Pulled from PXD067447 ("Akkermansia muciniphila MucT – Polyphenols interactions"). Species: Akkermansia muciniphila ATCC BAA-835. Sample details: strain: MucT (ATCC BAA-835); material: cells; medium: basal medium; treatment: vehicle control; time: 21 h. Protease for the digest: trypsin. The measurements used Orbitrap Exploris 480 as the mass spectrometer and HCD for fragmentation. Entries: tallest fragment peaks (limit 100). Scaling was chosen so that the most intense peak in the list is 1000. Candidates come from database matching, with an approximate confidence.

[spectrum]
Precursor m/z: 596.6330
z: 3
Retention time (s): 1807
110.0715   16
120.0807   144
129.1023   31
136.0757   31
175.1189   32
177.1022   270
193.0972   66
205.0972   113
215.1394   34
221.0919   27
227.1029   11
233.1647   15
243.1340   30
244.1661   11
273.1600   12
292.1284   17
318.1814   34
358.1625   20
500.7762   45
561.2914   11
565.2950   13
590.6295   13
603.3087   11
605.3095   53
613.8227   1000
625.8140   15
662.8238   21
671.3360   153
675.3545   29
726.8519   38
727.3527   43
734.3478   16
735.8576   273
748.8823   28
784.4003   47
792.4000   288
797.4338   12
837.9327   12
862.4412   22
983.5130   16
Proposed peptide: GYAFVEMKKMEDAIR, very high, 99%
Chemical formula: C79H126N20O23S2 | Monoisotopic mass: 1786.8746 Da | Mass error: +1.4 ppm | Share of listed intensity explained: 17% | Bond coverage: 9 of 14 | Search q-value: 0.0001 | Protein: RNP-1 like RNA-binding protein (Amuc_0967, B2UQR4) | Observed mass: 1786.877 Da | Residues whose order the peaks leave open: G1-Y2, M7-K8, E11-I14
Fragment assignments:
| m/z | ion |
|---|---|
| 120.0807 | Imm-F |
| 136.0757 | Imm-Y |
| 175.1189 | y1 |
| 193.0972 | a2 |
| 221.0919 | b2 |
| 292.1284 | b3 |
| 561.2914 | y9(2+) |
| 590.6295 | p-H2O(3+) |
| 603.3087 | y5 |
| 625.8140 | y10(2+) |
| 675.3545 | y11(2+) |
| 734.3478 | y6 |
| 748.8823 | y12(2+) |
| 784.4003 | y13(2+) |
| 862.4412 | y7 |